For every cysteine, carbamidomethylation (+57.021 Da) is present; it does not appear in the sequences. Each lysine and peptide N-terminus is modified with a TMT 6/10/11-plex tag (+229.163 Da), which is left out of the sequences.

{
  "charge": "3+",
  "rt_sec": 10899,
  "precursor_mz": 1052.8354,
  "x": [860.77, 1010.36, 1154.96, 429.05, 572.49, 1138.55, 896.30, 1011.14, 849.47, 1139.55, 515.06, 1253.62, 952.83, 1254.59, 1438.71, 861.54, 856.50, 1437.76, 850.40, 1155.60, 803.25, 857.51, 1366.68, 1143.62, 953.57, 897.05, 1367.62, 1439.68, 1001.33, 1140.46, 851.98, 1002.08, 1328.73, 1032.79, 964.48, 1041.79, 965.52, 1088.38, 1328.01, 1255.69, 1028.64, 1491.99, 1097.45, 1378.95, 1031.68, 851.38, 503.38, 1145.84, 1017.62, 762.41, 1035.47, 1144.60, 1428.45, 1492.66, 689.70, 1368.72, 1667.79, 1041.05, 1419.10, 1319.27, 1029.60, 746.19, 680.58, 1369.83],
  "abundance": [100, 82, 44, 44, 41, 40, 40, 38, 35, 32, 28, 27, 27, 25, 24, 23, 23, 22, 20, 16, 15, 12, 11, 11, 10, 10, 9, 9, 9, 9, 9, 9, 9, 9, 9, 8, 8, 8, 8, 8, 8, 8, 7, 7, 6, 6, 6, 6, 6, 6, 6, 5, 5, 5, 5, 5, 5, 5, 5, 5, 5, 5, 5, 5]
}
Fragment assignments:
503.38	y4
762.41	y6 +MQ
849.47	y7 +S
964.48	y8 +N[+0.9840]
1138.55	y10 +SS
1253.62	y11 +D
1366.68	y12 +L
1437.76	y13 +A
856.50	b5
429.05	b5^2
1028.64	b7 +GD
515.06	b7^2
1143.62	b8 +D
572.49	b8^2
746.19	b11^2 +FSL
803.25	b12^2 +N
860.77	b13^2 +D
896.30	b14^2 +A
952.83	b15^2 +L
1010.36	b16^2 +D
1154.96	b19^2 +SSN[+0.9840]
1491.99	b25^2
850.40	y7 isotope
857.51	b5 isotope
1029.60	b7 isotope
1139.55	y10 isotope
1144.60	b8 isotope
1254.59	y11 isotope
1367.62	y12 isotope
1438.71	y13 isotope
Possible sequences:
1. RLLEDGDDFSLNDALDSSN[+0.9840]SMQTVQR | highly likely
Modified residues: deamidation on N19
Formula: C127[13C]4H211N36[15N]O51S
Error: -1.1 ppm
Matched intensity: 72%
Bonds covered: 14 of 25
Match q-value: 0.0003
From protein: Keratin, type I cytoskeletal 18 (Krt18, Q5BJY9)

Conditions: Species: Rattus norvegicus. Protease: trypsin. Measured on Orbitrap Fusion Lumos (CID). The fragment scans are low resolution (about ±0.5 m/z).